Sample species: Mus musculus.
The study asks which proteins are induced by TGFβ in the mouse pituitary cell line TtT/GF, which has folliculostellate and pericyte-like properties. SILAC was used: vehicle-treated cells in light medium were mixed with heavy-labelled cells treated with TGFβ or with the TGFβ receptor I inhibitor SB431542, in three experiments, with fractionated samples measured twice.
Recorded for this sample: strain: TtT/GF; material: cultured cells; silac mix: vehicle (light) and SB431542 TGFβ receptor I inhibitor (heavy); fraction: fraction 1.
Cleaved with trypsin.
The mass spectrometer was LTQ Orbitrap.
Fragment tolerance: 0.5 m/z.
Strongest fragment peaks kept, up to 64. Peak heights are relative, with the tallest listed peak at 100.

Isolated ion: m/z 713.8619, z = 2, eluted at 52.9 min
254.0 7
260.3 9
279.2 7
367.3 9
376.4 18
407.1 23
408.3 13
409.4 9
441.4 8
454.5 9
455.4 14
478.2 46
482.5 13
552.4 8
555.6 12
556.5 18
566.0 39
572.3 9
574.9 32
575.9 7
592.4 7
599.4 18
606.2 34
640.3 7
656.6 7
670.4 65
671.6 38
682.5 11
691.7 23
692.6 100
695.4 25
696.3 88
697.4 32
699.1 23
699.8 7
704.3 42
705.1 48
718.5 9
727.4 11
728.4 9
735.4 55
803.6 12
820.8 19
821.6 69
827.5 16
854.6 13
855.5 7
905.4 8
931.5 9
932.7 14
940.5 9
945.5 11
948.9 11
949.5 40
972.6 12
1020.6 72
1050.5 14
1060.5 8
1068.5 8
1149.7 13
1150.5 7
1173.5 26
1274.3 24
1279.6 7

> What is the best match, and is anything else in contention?
DYQAQEPLDLTK[Label:13C(6)]
Reliability: confident, 99%

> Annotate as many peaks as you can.
254.0 → y2+
279.2 → b2+
367.3 → y3+
407.1 → b3+
478.2 → b4+
482.5 → y4+
574.9 → y10++
606.2 → b5+
656.6 → y11++
692.6 → y6+
705.1 → precursor-H2O++
735.4 → b6+
803.6 → y7-H2O+
821.6 → y7+
931.5 → y8-H2O+
945.5 → b8+
949.5 → y8+
1020.6 → y9+
1060.5 → b9+
1173.5 → b10+

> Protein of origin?
Cordon-bleu protein-like 1 (Cobll1, Q3UMF0), residues 236 to 247.

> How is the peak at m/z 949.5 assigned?
The peak at m/z 949.5 is the ion y8+, which here means the last 8 residues (QEPLDLTK), charge 1+.

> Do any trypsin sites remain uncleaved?
Count: 0.

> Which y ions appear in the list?
y2, y3, y4, y6, y7, y8, y9, y10 and y11.